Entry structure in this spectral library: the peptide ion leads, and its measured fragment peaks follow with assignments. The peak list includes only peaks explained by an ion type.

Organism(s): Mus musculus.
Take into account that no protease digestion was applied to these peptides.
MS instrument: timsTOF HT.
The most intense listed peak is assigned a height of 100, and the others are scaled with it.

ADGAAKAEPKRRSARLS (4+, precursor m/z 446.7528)
315.129, int 4 (b4)
357.554, int 18 (y9^3)
400.238, int 18 (y15^4)
424.251, int 6 (y11^3)
428.992, int 8 (y16^4)
466.948, int 17 (y12^3)
467.281, int 17 (y12^3 M+1)
490.626, int 47 (y13^3)
514.305, int 12 (y14^3)
527.315, int 12 (y9-17^2)
527.818, int 15 (y9-17^2 M+1)
533.314, int 100 (y5)
535.832, int 16 (y9^2)
571.656, int 66 (y16^3)
600.355, int 15 (y10^2)
627.360, int 18 (y11-17^2)
635.873, int 16 (y11^2)
636.371, int 18 (y11^2 M+1)
691.403, int 4 (y12-17^2)
699.919, int 5 (y12^2)
700.418, int 7 (y12^2 M+1)
726.924, int 6 (y13-17^2)
P(correct): 0.99